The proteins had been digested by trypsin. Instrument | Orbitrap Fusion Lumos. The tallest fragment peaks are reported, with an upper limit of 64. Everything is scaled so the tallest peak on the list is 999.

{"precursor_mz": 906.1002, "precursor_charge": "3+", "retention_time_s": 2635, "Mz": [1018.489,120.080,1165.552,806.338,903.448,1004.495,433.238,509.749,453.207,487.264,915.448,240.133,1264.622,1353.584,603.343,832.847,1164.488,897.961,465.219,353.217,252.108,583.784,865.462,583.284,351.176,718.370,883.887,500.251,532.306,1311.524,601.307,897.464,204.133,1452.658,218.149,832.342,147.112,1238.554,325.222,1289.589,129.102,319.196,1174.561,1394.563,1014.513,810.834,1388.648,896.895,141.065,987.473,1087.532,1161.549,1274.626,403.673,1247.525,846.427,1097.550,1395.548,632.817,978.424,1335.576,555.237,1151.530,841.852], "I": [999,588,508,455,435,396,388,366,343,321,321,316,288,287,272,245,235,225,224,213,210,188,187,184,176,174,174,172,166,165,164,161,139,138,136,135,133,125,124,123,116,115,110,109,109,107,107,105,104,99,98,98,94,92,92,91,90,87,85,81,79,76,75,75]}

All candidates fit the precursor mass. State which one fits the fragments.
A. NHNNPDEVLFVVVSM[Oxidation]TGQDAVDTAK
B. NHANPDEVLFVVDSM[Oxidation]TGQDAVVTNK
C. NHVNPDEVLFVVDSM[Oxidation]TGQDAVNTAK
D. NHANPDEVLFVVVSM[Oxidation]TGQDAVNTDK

Answer: C

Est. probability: 0.99
Fragment matches:
  120.080 immonium F
  129.102 y1-H2O+
  147.112 y1+
  218.149 y2+
  252.108 b2+
  319.196 y3+
  351.176 b3+
  403.673 b7++
  433.238 y4+
  453.207 b8++
  465.219 b4+
  509.749 b9++
  532.306 y5+
  583.284 b10++
  583.784 b10++ iso1
  603.343 y6+
  632.817 b11++
  718.370 y7+
  806.338 b7+
  846.427 y8+
  903.448 y9+
  987.473 y10-NH3+
  1004.495 y10+
  1018.489 b9+
  1087.532 y11-CH4SO+
  1151.530 y11+
  1165.552 b10+
  1174.561 y22-H2O++
  1238.554 y12+
  1264.622 b11+
  1289.589 y13-CH4SO+
  1335.576 y13-H2O+
  1353.584 y13+
  1452.658 y14+